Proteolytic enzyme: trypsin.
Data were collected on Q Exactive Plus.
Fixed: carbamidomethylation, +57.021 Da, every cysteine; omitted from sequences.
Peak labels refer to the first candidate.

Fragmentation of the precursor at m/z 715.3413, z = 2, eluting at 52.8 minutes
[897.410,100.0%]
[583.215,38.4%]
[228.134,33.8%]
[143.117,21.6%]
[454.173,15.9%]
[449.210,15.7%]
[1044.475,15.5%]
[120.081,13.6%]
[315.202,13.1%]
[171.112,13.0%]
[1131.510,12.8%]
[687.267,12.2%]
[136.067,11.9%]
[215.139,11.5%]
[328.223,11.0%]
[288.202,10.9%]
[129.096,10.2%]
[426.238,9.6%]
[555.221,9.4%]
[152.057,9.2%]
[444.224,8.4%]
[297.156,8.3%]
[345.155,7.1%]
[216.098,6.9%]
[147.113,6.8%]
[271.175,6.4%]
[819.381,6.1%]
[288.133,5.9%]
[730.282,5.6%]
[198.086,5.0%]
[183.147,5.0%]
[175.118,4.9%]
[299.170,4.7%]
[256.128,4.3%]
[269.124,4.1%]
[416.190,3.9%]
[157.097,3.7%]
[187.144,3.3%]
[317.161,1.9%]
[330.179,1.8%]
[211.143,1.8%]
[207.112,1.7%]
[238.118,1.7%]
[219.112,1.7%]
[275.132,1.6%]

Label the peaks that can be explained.
imm. F (120.08) | a2 (143.12) | y1 (147.11) | internal VG (157.10) | b2 (171.11) | internal PL-CO (183.15) | internal GAS-H2O (198.09) | internal PL (211.14) | internal GAS (216.10) | b3 (228.13) | a4 (271.18) | b4 (299.17) | y3 (315.20) | y4-H2O (426.24) | y7^2+ (449.21) | internal PLY[+79.9663] (454.17) | internal PLY[+79.9663]E (583.22) | y5 (687.27) | y7 (897.41) | y8 (1044.48) | y9 (1131.51)

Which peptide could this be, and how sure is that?
1. AVGASFPLY[+79.9663]EPAK, 0.99